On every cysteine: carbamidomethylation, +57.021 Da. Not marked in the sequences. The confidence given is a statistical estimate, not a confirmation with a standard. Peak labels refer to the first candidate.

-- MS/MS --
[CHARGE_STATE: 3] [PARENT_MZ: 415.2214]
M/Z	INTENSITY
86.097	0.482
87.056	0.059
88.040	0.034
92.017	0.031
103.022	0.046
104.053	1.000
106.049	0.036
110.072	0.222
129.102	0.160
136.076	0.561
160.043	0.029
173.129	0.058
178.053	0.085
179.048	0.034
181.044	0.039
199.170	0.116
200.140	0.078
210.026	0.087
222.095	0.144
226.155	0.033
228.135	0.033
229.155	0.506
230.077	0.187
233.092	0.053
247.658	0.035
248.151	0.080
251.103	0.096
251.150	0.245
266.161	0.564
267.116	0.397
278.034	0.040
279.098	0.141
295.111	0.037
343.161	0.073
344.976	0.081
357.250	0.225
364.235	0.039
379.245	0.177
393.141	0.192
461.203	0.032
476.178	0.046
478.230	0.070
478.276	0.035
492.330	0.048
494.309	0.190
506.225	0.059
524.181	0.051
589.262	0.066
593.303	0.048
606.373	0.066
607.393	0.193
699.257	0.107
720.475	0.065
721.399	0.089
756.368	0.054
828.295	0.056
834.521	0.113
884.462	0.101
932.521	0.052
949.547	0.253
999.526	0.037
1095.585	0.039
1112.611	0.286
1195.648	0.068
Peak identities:
* 229.155 = y2
* 357.250 = y3
* 494.309 = y4
* 247.658 = y4(2+)
* 607.393 = y5
* 720.475 = y6
* 834.521 = y7
* 949.547 = y8
* 1112.611 = y9
* 295.111 = b2
* 524.181 = b4
* 932.521 = y8-NH3
* 1095.585 = y9-NH3
* 267.116 = a2
* 200.140 = int(NI-CO)
* 226.155 = int(KP)
* 228.135 = int(NI)
* 230.077 = int(DN)
* 251.103 = int(YD-CO)
* 251.150 = int(LH)
* 266.161 = int(HK)
* 279.098 = int(YD)
* 343.161 = int(DNI)
* 364.235 = int(ILH)
* 379.245 = int(LHK)
* 393.141 = int(YDN)
* 478.276 = int(NILH)
* 492.330 = int(ILHK)
* 506.225 = int(YDNI)
* 86.097 = imm L/I
* 87.056 = imm N
* 88.040 = imm D
* 104.053 = imm M
* 110.072 = imm H
* 136.076 = imm Y
Ranked matches:
1) MYDNILHKPL (confidence 99%)
Mods: none; Chemical formula: C57H90N14O15S; Explained intensity: 78%; Backbone bonds with an ion: 8 of 9; Observed mass: 1242.642 Da; Specificity: one end was not made by the enzyme

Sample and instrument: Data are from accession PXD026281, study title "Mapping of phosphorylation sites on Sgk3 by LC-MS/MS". Organism of origin: Homo sapiens. Conditions of this sample: strain: Sf9 insect cells (expression host); material: purified recombinant Sgk3 protein; extract: GluC digest. The protein sample was treated with Glu-C for digestion. The experiment used Q Exactive as its mass spectrometer. Multiply charged fragments may be listed at their singly charged m/z, since the data were charge-deconvoluted.